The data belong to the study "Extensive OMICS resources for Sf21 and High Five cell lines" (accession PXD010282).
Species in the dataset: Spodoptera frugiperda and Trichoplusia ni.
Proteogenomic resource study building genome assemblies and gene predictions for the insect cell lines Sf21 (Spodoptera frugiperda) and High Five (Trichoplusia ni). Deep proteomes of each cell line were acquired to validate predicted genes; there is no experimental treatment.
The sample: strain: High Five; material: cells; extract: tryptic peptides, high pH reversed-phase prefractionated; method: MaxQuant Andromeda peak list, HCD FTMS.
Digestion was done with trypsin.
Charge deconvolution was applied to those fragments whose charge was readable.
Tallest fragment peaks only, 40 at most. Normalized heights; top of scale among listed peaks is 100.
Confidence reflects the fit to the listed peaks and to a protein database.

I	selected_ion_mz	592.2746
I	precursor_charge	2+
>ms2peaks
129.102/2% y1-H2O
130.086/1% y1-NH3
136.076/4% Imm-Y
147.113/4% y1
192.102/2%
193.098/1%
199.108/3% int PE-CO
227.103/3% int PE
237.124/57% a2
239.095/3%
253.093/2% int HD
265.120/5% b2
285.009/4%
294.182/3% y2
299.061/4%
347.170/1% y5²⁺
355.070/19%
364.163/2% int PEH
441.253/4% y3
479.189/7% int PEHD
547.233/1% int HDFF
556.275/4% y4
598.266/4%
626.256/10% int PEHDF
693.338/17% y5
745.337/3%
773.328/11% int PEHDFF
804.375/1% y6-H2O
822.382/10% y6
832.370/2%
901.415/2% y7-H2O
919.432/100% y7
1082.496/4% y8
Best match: TYPEHDFFK
Confidence in the match: 99%
Could also be: none in contention
Mods: none
Formula: C57H74N12O16
Precursor mass error: +0.1 ppm
Explained intensity: 86%
Bond coverage: 8 of 8
Residues the ladder does not order: none